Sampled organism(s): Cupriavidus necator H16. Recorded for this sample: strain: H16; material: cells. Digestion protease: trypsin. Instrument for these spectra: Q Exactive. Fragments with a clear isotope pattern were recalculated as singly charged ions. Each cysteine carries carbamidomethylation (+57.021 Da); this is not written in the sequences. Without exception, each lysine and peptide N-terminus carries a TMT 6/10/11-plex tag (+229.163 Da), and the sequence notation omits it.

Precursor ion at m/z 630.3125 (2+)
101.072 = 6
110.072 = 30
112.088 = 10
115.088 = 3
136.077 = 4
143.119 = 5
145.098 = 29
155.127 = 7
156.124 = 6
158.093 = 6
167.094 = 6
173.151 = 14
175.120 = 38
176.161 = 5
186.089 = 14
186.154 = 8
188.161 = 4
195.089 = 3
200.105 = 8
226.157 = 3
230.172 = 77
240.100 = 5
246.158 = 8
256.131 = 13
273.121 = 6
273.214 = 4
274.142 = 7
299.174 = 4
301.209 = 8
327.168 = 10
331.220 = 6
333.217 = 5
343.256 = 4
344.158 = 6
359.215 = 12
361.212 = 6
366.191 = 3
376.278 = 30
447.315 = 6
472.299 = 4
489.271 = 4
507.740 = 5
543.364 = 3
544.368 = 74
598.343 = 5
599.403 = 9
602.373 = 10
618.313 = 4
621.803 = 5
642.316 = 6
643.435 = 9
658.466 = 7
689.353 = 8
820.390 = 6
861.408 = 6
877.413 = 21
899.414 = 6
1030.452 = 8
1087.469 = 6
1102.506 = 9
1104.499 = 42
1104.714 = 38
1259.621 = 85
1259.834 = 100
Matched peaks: 1259.621 -> precursor | 230.172 -> whole tag | 175.120 -> y(1) | 110.072 -> imm(H) | 877.413 -> b(6) | 112.088 -> imm(R-NH3) | 689.353 -> b(4) | 246.158 -> y(2) | 101.072 -> imm(Q) | 899.414 -> y(8) | 158.093 -> y(1)-NH3 | 361.212 -> b(1) | 820.390 -> b(5) | 642.316 -> y(6) | 621.803 -> precursor-NH3++ | 507.740 -> b(7)++ | 333.217 -> a(1) | 489.271 -> b(2) | 618.313 -> b(3) | 366.191 -> y(3)-NH3
Hits:
#1 MQEAMGHAR, 0.99
Formula: C48[13C]4H87N16[15N]O15S2 | Monoisotopic mass: 1258.6114 Da | Precursor error: -0.7 ppm | Matched intensity: 37% | Cleavages seen: 8 of 8 | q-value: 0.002 | Order not fixed by the main ion series: none